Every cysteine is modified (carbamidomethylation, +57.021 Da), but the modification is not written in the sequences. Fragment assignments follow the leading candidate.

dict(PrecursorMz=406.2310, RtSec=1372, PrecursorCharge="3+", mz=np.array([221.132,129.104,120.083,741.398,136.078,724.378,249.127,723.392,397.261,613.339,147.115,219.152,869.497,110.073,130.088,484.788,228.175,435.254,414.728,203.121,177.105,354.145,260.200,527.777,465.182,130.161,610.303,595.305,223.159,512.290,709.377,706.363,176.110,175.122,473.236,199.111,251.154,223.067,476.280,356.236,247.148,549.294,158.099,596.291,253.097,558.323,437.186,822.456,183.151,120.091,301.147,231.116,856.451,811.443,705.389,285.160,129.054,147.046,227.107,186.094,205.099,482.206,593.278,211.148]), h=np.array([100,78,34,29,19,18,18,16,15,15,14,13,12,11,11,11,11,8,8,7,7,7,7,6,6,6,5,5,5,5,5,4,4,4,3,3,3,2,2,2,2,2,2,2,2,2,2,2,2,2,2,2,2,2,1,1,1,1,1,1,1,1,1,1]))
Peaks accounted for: 147.115 = y1 +K; 260.200 = y2 +I; 397.261 = y3 +H; 512.290 = y4 +D; 613.339 = y5 +T; 741.398 = y6 +Q; 869.497 = y7 +K; 435.254 = y7++; 484.788 = y8++ +V; 558.323 = y9++ +F; 249.127 = b2 +TF; 129.104 = y1-H2O; 130.088 = y1-NH3; 723.392 = y6-H2O; 724.378 = y6-NH3; 231.116 = b2-H2O; 221.132 = a2; 219.152 = int(FV-CO); 223.159 = int(HI-CO); 228.175 = int(VK); 247.148 = int(FV); 251.154 = int(HI); 253.097 = int(DH); 354.145 = int(TDH); 356.236 = int(VKQ); 482.206 = int(QTDH); 110.073 = immonium H; 120.083 = immonium F
Peptide matches:
* TFVKQTDHIK (confidence 0.99)
Precursor mass error: +8.2 ppm
Intensity explained: 78%

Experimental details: The biological source of the sample is Homo sapiens. Enzyme used for proteolysis: trypsin. Precursors were fragmented using HCD.